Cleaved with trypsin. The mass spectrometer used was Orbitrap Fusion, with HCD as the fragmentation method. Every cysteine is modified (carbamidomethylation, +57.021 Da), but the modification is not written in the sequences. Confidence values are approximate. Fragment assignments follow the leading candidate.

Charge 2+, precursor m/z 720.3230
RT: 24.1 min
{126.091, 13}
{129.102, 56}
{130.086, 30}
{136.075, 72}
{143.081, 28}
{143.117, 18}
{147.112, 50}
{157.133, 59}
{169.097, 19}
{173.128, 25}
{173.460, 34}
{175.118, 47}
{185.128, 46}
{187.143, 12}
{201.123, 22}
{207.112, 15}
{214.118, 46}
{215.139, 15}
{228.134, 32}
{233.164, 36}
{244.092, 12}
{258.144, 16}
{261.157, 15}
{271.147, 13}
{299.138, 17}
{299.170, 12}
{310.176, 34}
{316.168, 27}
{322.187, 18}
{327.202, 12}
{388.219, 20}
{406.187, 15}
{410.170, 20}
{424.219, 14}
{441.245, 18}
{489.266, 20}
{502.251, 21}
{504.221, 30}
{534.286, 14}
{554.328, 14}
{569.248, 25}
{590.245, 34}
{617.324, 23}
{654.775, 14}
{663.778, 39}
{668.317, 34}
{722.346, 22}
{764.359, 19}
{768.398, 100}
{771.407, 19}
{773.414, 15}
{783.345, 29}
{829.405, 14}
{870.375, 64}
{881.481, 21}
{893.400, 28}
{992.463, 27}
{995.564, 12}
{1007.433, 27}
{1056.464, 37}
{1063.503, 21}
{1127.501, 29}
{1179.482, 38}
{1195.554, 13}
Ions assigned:
175.118,y1
406.187,y3
569.248,y4
668.317,y5
783.345,y6
870.375,y7
1007.433,y8
504.221,y8 2+
1179.482,y10
590.245,y10 2+
663.778,y11 2+
261.157,b2
654.775,y11-H2O 2+
233.164,a2
136.075,imm(Y)
Best candidate: IFGDHSDVYACR
P(correct): 99%
Next best: n/a
Calculated monoisotopic mass: 1438.6299 Da; Precursor error: +1.0 ppm; Intensity explained: 30%; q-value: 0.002; Neutral mass: 1438.631 Da; Order not fixed by the main ion series: G3-D4, A10-C11